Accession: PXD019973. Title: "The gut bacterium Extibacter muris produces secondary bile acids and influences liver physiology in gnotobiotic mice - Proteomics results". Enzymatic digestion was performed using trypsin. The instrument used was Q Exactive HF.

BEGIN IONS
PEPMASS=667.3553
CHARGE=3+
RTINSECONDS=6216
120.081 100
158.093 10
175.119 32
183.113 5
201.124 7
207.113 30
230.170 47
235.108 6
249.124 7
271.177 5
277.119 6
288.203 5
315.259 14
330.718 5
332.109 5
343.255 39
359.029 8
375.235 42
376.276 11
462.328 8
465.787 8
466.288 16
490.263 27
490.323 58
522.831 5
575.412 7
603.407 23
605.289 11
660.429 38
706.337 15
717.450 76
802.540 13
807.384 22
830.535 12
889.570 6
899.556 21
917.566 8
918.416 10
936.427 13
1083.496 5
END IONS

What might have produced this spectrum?
[+229.1629]-LFIGGLSFETTDDSLR - almost certain

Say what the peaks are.
120.081 (imm. F), 717.450 (b5), 490.323 (b2), 230.170 (intact tag), 375.235 (y3), 343.255 (b1), 660.429 (b4), 175.119 (y1), 207.113 (int SF-28), 490.263 (y4), 603.407 (b3), 807.384 (y7), 899.556 (b7-18), 706.337 (y6), 315.259 (a1), 936.427 (y8), 802.540 (a6), 830.535 (b6), 605.289 (y5), 158.093 (y1-17), 918.416 (y8-18), 917.566 (b7), 462.328 (a2), 249.124 (int FE-28), 575.412 (a3), 201.124 (int LS), 277.119 (int FE), 235.108 (int SF), 889.570 (a7), 288.203 (y2), 183.113 (int LS-18), 271.177 (y2-17), 332.109 (int TDD), 1083.496 (y9)

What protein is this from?
Heterogeneous nuclear ribonucleoprotein A3 (Hnrnpa3, Q8BG05), residues 37 to 52 (not unique: other genes encoding it, 1).